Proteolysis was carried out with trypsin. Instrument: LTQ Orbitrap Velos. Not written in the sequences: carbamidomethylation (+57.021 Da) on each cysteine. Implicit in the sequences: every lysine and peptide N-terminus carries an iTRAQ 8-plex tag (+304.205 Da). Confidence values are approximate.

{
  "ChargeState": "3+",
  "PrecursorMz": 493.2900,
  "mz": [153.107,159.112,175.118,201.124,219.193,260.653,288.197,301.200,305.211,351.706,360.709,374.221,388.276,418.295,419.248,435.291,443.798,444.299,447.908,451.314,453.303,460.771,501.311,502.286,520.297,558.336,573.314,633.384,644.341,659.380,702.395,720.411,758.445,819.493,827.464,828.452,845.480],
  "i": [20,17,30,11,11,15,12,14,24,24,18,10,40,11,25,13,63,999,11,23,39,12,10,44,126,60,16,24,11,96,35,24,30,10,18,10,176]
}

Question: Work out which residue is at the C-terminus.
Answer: Arginine, R.

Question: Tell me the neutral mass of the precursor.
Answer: 1476.848 Da, where the mass equals 3 times (m/z − 1.00728).

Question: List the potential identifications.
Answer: NTISVTGNVLR
Certainty: 99%

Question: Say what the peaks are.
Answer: 175.118 [y1] | 288.197 [y2] | 305.211 [whole tag] | 419.248 [b1] | 501.311 [y4] | 502.286 [b2-H2O] | 520.297 [b2] | 558.336 [y5] | 633.384 [b3] | 659.380 [y6] | 702.395 [b4-H2O] | 720.411 [b4] | 758.445 [y7] | 819.493 [b5] | 827.464 [y8-H2O] | 828.452 [y8-NH3] | 845.480 [y8]

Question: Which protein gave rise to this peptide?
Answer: Isocitrate dehydrogenase (NADP(+)) (PHATRDRAFT_45017, B7FVA8), residues 609 to 619.